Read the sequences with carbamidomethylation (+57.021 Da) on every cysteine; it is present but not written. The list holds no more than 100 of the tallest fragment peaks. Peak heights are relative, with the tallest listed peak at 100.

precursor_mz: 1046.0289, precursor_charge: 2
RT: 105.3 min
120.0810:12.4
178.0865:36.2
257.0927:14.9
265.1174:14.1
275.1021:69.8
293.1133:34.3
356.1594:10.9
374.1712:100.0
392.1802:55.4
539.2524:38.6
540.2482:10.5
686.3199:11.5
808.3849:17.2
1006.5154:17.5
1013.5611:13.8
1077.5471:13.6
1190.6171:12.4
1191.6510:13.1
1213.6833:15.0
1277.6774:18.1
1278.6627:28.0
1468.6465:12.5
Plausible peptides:
1. [Acetyl]-YSVFFQSLAVVEQEM[Oxidation]KK 90%
PTMs: acetylation on the N-terminus and oxidation on M15
Calculated mass: 2090.0394 Da
Precursor error: +1.8 ppm
Protein: 26S proteasome non-ATPase regulatory subunit 6 (PSMD6, Q15008)
Measured neutral mass: 2090.043 Da
Stretches of unproven order: Y1-S2, S7-L8, E12-K17
Identified fragments: 120.08 [imm F], 178.09 [a1], 265.12 [a2], 275.10 [b2-H2O], 293.11 [b2], 374.17 [b3-H2O], 392.18 [b3], 539.25 [b4], 686.32 [b5], 808.38 [y6], 1006.52 [y8], 1013.56 [y9-CH4SO], 1077.55 [y9], 1213.68 [y11-CH4SO], 1277.68 [y11]

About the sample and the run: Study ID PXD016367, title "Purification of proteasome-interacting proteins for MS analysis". The specimen is from Homo sapiens. Formaldehyde cross-linking, lysis with bortezomib, anti-FLAG agarose pull-down, 3xFLAG peptide elution, decrosslinking in LDS buffer, short SDS-PAGE, in-gel trypsin digestion, LC-MS/MS on Q Exactive. Conditions of this sample: strain: HCT116; material: cells; genotype: PSMD6-EGFP-3xFLAG knock-in (homozygous); treatment: formaldehyde cross-linking 0.2%; extract: anti-FLAG pull-down, FLAG peptide elution. Digestion protease: trypsin. Acquired on Q Exactive with HCD.